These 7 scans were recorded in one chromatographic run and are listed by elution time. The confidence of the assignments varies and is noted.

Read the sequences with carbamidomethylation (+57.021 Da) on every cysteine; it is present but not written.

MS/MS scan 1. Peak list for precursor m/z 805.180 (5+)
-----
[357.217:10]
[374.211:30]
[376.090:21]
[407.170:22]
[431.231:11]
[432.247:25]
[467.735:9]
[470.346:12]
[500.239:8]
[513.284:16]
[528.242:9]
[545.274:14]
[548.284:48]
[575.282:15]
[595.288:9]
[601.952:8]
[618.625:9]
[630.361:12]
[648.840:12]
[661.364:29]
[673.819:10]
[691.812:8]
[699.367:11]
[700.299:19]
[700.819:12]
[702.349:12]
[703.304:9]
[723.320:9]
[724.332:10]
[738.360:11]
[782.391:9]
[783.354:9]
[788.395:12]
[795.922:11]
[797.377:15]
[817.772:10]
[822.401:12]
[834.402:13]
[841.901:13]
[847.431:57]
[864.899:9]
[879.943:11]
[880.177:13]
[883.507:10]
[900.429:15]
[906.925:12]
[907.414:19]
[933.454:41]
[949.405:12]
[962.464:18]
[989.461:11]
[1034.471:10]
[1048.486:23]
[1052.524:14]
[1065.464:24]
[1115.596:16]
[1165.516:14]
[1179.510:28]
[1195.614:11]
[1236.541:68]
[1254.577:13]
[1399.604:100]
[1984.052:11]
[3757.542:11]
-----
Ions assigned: no assignments
Peptide candidates: not identified
Neutral mass: 4020.864 Da

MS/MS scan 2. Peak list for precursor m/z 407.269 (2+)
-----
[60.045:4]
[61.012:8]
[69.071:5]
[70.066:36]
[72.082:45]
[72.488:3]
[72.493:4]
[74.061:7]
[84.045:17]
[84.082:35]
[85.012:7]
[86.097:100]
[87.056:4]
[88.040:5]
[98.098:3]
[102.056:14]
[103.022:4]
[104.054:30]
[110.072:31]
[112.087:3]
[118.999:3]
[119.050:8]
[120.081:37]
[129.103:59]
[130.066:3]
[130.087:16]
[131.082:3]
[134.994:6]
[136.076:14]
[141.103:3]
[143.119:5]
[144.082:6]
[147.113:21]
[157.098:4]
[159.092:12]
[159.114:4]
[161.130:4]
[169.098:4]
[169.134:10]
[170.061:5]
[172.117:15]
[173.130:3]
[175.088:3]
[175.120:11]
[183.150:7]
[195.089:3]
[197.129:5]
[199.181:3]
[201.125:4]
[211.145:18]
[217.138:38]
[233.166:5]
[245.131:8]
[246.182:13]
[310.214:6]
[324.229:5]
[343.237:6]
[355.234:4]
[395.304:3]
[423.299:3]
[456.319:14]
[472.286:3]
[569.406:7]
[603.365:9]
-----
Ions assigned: 147.113 -> y1, 246.182 -> y2, 456.319 -> y4, 569.406 -> y5, 245.131 -> b2, 129.103 -> y1-H2O, 130.087 -> y1-NH3, 217.138 -> a2, 183.150 -> internal LP-CO, 211.145 -> internal LP, 310.214 -> internal PLV, 324.229 -> internal ILP, 423.299 -> internal LPLV, 70.066 -> P immonium, 72.082 -> V immonium, 84.082 -> K-NH3 immonium, 86.097 -> L/I immonium, 104.054 -> M immonium
Peptide candidates:
  MILPLVK: low
Neutral mass: 812.523 Da

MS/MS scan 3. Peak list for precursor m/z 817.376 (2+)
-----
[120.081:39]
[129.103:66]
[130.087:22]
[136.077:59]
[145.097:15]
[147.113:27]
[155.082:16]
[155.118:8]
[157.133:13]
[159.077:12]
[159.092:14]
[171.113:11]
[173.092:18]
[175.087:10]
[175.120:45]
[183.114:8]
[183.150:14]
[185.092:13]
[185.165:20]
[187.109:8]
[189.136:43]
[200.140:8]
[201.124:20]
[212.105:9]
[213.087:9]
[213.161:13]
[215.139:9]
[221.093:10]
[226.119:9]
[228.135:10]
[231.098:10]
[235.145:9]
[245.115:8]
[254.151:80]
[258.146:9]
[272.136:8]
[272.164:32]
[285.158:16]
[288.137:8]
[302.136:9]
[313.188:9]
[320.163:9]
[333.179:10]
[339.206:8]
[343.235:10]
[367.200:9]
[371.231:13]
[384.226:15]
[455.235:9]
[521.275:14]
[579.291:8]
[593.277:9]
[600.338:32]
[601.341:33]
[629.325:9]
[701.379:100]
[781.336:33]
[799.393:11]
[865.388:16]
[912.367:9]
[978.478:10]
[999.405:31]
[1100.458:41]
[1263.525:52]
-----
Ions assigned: no assignments
Peptide candidates: no confident match
Neutral mass: 1632.737 Da

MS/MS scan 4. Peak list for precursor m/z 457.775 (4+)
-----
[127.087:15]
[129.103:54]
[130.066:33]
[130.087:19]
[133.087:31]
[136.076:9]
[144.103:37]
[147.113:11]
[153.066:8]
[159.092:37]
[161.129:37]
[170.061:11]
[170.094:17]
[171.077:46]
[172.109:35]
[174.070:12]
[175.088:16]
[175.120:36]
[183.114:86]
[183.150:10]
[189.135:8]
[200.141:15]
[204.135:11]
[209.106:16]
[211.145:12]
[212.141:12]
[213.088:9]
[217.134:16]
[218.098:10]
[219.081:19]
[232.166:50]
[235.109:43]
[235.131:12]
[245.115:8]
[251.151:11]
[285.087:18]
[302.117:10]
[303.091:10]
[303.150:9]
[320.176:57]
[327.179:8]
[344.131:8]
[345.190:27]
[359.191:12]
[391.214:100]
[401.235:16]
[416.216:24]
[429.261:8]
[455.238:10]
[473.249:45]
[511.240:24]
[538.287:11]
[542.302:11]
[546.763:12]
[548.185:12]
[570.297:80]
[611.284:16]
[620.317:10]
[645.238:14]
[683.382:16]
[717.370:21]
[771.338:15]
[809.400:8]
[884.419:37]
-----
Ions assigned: no assignments
Peptide candidates: no reliable match
Neutral mass: 1827.071 Da

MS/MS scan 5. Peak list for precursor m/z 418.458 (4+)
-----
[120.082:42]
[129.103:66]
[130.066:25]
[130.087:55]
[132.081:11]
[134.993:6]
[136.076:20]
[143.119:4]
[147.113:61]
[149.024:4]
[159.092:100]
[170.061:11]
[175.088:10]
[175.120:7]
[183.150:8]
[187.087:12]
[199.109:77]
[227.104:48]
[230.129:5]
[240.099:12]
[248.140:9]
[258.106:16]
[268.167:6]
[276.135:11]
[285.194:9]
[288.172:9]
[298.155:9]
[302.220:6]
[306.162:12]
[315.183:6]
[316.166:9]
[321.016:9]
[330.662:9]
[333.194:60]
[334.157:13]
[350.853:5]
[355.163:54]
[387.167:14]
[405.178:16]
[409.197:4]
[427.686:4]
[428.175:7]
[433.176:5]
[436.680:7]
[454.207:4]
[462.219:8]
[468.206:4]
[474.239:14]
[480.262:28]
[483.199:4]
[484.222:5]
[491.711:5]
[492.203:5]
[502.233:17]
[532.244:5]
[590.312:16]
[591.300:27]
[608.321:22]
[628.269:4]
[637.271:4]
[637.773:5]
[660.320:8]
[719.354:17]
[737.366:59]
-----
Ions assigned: no assignments
Peptide candidates: unknown
Neutral mass: 1669.803 Da

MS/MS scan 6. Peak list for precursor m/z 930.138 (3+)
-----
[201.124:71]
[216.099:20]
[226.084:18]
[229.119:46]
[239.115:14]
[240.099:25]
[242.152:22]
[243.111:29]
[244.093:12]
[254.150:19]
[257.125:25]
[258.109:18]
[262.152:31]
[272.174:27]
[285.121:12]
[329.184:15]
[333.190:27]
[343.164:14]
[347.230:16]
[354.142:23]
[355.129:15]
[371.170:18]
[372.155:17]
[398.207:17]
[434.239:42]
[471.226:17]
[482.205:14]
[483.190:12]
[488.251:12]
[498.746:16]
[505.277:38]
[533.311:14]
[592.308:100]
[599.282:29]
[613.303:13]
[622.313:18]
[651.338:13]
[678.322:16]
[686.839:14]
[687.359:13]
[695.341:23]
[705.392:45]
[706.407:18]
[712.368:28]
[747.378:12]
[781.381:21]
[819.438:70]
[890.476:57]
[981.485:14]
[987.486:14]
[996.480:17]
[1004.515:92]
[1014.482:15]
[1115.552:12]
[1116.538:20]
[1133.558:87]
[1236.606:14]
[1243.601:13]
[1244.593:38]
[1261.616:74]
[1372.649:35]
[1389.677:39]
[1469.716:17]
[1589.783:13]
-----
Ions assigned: no assignments
Peptide candidates: no confident match
Neutral mass: 2787.392 Da

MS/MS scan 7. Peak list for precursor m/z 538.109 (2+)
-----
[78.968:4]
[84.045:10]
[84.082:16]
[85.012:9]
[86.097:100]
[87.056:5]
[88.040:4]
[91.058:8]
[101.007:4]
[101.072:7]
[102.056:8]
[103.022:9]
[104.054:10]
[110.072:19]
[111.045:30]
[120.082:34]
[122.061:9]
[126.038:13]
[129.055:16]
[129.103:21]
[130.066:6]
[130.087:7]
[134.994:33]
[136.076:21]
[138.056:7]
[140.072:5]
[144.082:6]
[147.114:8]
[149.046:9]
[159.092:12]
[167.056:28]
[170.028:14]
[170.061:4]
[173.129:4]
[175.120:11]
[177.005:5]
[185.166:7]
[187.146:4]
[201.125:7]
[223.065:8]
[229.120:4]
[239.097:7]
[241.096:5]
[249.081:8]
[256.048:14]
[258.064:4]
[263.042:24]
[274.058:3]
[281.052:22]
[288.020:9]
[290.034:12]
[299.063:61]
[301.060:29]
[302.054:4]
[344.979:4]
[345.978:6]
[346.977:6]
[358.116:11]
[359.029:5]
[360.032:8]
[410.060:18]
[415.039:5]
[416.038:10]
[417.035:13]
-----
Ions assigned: no assignments
Peptide candidates: no reliable match
Neutral mass: 1074.203 Da

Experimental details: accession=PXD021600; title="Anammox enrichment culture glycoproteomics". The study covers Candidatus Kuenenia stuttgartensis and Candidatus Brocadia sapporoensis. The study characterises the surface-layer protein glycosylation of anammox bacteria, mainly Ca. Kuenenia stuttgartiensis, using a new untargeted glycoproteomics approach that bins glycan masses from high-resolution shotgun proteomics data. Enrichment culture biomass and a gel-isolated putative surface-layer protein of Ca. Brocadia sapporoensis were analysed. Cleaved with trypsin. Spectra from Q Exactive, fragmentation method HCD.